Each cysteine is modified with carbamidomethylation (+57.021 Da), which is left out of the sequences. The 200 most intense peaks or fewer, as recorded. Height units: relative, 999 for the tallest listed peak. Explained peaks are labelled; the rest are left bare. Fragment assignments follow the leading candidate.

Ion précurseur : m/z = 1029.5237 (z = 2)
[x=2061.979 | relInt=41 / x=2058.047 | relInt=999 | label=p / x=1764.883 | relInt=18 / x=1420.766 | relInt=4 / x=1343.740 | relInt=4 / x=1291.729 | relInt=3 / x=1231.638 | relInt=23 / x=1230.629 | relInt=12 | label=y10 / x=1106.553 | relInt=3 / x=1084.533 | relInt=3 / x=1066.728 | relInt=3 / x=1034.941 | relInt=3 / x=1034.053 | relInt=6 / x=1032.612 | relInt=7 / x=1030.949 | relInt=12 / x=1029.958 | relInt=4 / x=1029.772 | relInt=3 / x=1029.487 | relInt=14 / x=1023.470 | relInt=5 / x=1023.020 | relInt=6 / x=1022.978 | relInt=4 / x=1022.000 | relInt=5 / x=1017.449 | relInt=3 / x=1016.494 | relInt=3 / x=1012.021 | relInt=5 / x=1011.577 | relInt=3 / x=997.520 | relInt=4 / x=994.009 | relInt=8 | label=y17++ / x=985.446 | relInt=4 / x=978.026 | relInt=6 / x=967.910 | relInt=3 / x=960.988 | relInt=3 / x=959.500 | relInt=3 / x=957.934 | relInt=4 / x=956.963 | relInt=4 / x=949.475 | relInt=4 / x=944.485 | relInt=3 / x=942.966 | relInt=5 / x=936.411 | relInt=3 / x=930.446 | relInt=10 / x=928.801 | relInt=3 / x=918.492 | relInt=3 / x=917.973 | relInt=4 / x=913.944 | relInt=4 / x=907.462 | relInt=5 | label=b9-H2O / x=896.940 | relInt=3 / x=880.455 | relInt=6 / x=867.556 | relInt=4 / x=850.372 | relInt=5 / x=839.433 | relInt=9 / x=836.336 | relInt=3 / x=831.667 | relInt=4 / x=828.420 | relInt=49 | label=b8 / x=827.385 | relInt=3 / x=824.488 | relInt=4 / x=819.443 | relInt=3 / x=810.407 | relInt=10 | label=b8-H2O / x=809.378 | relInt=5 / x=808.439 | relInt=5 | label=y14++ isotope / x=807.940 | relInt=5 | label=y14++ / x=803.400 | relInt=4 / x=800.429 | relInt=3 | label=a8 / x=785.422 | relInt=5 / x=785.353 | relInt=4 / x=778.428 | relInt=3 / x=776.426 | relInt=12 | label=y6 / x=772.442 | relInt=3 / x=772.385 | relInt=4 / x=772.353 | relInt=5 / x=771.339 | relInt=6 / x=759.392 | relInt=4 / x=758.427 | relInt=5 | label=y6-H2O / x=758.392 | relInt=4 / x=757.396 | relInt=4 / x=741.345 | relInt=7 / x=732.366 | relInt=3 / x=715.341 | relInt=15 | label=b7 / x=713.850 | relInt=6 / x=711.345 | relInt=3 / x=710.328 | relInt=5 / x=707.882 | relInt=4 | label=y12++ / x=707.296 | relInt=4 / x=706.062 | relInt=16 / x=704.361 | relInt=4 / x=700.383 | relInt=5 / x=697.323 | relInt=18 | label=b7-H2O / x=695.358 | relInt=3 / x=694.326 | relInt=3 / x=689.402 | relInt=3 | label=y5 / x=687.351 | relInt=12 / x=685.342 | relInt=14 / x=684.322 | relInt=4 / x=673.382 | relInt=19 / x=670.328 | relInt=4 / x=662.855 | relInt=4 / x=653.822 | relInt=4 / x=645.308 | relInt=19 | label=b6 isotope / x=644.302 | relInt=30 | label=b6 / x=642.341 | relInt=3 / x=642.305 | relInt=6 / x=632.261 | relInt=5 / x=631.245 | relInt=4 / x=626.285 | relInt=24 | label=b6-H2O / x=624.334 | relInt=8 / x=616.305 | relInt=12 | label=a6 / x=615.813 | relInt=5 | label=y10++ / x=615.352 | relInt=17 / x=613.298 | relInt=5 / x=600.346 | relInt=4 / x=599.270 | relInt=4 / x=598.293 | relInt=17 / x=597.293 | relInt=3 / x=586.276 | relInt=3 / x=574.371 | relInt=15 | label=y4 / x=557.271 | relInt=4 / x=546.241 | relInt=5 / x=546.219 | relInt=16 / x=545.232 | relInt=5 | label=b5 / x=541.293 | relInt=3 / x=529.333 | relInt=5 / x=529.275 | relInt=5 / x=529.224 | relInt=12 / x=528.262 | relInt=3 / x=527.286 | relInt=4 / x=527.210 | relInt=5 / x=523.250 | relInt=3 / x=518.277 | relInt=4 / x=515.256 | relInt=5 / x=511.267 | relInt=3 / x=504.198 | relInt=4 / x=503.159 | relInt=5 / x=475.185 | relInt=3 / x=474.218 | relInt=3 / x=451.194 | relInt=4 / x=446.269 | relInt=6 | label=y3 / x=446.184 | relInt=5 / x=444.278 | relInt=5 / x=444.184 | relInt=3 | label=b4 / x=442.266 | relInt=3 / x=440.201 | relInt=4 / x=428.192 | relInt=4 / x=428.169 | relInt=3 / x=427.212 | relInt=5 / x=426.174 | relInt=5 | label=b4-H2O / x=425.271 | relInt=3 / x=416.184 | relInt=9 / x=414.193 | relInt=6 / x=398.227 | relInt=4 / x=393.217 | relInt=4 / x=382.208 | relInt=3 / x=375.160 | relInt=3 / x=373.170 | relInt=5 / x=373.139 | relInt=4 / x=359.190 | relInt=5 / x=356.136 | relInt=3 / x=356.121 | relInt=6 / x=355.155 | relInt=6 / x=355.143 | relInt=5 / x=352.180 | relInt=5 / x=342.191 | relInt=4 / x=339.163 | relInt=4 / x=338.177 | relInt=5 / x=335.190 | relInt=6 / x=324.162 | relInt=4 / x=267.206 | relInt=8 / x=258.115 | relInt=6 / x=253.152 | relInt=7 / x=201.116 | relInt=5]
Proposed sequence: AEGWTVALPEEVSDKLWK
Reliability: 90%
Runners-up: n/a
Mods: none | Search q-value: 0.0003 | Peptide ends: one end was not made by the enzyme | Order not shown by the fragments: E2-W4, P9-V12, L16-K18

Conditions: The digesting enzyme was trypsin.